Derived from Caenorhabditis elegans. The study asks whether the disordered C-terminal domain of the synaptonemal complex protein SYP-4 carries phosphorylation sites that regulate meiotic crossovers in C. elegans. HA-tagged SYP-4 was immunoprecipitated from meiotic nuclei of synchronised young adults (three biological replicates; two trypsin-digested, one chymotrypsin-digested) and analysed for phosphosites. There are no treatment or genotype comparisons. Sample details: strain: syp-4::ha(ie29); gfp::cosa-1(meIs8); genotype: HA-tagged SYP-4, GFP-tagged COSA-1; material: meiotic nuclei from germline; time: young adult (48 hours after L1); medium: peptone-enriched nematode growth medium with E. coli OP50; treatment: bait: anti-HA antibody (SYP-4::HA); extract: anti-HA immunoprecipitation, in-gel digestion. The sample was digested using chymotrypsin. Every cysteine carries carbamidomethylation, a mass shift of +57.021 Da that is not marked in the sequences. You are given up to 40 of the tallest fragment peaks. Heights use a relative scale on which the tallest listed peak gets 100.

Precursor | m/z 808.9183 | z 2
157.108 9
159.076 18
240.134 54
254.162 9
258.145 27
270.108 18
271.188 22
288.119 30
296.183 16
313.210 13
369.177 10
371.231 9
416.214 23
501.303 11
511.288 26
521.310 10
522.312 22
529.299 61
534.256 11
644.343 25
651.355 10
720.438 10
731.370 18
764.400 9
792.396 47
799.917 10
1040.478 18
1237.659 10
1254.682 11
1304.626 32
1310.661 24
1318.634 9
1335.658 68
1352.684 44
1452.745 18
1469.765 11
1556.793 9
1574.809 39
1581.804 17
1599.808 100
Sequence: RRPPGREAYPGDVF
Match probability: 90%
Formula: C72H109N23O20
Monoisotopic mass: 1615.8219 Da
Mass error: +0.1 ppm
Cleavages seen: 5 of 13
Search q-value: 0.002
Source protein: ATP synthase subunit alpha, mitochondrial (atp-1, Q9XXK1)
Position in protein: 314-327
Species: Caenorhabditis elegans
Neutral mass: 1615.822 Da
Residues the ladder does not order: P3-R6, E7-Y9, P10-G11, V13-F14
Fragment assignments:
| m/z | ion |
|---|---|
| 270.11 | internal-PGD |
| 296.18 | b2-NH3 |
| 313.21 | b2 |
| 369.18 | internal-PGDV |
| 534.26 | y5 |
| 720.44 | b6 |
| 799.92 | parent-H2O 2+ |
| 1237.66 | b11 |
| 1304.63 | y12 |
| 1335.66 | b12-NH3 |
| 1352.68 | b12 |